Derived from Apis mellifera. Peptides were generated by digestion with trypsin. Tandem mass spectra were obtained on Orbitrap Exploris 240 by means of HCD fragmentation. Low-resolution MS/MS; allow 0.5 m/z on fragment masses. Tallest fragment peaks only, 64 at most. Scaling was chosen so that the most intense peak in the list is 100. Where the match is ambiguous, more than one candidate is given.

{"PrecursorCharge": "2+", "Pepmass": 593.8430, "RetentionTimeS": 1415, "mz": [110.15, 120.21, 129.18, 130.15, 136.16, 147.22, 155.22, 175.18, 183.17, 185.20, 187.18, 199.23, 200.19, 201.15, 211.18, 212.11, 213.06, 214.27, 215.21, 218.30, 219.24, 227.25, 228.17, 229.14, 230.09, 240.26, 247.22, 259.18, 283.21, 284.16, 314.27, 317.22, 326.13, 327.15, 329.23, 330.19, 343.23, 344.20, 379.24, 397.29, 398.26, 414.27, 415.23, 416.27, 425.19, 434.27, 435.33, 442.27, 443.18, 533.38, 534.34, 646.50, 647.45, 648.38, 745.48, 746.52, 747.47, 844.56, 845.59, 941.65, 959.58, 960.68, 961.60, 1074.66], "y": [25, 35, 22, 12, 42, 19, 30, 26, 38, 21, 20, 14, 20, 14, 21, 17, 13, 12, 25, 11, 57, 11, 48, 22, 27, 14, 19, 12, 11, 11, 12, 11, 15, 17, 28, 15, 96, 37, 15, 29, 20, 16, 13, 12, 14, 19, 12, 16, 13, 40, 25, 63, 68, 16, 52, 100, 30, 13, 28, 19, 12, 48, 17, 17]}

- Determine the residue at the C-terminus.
  Arginine (R)

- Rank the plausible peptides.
  LNDVVIVSATR, high

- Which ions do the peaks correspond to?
  175.18 → y1
200.19 → a2
211.18 → b2-NH3
228.17 → b2
259.18 → y2-NH3
326.13 → b3-NH3
329.23 → y3-H2O
343.23 → b3
414.27 → a4
425.19 → b4-NH3
434.27 → y4
442.27 → b4
533.38 → y5
646.50 → y6
745.48 → y7
844.56 → y8
959.58 → y9